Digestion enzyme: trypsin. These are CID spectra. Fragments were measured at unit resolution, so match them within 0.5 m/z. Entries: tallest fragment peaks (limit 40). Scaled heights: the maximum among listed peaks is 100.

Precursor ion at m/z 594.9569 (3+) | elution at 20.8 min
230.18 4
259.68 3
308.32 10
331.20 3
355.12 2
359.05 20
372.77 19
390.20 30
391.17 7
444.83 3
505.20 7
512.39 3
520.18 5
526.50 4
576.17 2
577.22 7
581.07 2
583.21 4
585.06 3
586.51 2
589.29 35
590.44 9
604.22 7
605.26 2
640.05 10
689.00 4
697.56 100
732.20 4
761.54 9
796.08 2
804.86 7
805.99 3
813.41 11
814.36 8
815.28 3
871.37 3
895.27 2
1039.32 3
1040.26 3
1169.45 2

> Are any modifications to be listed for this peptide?
Reportable modification: yes; a TMT 6/10/11-plex tag on the N-terminus.

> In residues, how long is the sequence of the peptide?
Number of residues: 13.

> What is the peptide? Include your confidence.
[+229.1629]-NRDEGSYQVDQSR
Estimated confidence: high

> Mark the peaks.
- 308.32: b_3²⁺
- 372.77: b_4²⁺
- 390.20: y_3
- 391.17: y_3 iso1
- 444.83: b_6²⁺
- 505.20: y_4
- 520.18: y_9²⁺
- 526.50: b_7²⁺
- 589.29: parent-H2O³⁺
- 604.22: y_5
- 605.26: y_5 iso1
- 640.05: b_9²⁺
- 697.56: b_10²⁺
- 732.20: y_6
- 761.54: b_11²⁺
- 804.86: b_12²⁺
- 871.37: b_6-NH3
- 895.27: y_7
- 1039.32: y_9

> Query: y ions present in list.
y3, y4, y5, y6, y7 and y9.

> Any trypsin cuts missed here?
1 found, after R2.